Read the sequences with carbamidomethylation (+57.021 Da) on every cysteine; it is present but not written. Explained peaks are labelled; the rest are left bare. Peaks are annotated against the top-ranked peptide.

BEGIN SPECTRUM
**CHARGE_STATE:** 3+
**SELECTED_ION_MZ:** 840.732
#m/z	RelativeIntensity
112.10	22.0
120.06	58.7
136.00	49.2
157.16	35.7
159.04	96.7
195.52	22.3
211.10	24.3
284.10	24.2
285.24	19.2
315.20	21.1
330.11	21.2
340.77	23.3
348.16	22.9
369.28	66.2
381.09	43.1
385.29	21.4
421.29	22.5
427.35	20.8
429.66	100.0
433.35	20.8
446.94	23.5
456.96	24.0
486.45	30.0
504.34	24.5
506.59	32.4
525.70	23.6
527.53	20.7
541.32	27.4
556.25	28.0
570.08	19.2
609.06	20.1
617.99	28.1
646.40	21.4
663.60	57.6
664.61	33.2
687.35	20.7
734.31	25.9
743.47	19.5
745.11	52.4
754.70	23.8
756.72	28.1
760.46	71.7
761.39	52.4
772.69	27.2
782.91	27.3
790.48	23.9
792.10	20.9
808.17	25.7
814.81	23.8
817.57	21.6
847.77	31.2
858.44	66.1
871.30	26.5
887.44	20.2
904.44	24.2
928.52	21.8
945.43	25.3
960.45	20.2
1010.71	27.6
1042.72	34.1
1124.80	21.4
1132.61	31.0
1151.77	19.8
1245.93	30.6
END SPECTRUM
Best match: unidentified
Measured neutral mass: 2519.174 Da

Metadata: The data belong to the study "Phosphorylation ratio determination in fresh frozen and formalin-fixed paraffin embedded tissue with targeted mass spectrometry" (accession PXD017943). The origin of the sample is Homo sapiens. Conditions of this sample: material: fresh frozen brain tissue; clinical group: glioblastoma multiforme. MS instrument: Orbitrap Fusion Lumos. Expect fragment mass errors of up to 0.5 m/z.